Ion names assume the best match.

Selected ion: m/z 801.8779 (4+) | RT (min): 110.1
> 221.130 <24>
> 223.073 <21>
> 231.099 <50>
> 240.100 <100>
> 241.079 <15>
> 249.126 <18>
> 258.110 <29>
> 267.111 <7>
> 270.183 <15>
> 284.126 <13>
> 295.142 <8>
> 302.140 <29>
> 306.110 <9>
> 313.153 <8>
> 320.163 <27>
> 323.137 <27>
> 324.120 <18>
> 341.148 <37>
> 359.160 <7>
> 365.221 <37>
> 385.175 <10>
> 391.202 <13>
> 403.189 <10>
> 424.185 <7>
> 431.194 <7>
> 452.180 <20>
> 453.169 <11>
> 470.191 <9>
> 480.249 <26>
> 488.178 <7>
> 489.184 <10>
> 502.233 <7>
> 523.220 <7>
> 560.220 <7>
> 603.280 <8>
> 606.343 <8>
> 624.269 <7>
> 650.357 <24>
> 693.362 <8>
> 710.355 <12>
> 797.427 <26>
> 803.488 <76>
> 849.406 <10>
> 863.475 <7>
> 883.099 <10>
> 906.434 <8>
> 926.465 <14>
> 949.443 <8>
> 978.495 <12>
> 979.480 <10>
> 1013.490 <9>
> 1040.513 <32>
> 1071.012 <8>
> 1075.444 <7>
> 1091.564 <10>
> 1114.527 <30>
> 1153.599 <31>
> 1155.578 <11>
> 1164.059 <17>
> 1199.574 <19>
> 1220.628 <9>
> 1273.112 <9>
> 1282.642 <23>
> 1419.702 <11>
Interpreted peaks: 365.221 (y3+), 480.249 (y4+), 650.357 (y6+), 797.427 (y7+), 926.465 (y8+), 1040.513 (y9+), 1153.599 (y10+), 1282.642 (y11+), 1419.702 (y12+), 710.355 (y12++), 949.443 (y16++), 1013.490 (y17++), 1071.012 (y18++), 1114.527 (y19++), 1164.059 (y20++), 1199.574 (y21++), 1273.112 (y22++), 906.434 (y24+++), 258.110 (b2+), 359.160 (b3+), 240.100 (b2-H2O+), 341.148 (b3-H2O+), 470.191 (b4-H2O+), 221.130 (internal TF-CO), 231.099 (internal TE), 249.126 (internal TF), 267.111 (internal HE), 284.126 (internal TEA-H2O), 302.140 (internal TEA), 320.163 (internal ATF), 391.202 (internal ATFA), 403.189 (internal TEAT)
Peptide matches:
1. EQTEATFAVSDKDDFTHELNEFGIDFAK (0.99)
Chemical formula: C142H206N34O51
Monoisotopic mass: 3203.4571 Da
Error: +7.9 ppm
Bonds covered: 19 of 27
Protein match: Protein disulfide-isomerase (erp57, Q587N3)
Residues: 283-310
Species: Bombyx mori

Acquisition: organism=Bombyx mori. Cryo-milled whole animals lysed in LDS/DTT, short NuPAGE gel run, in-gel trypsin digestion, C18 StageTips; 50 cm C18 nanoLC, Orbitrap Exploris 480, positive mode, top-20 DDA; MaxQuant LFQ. Protein cleavage by trypsin. Setup: Orbitrap Exploris 480, HCD.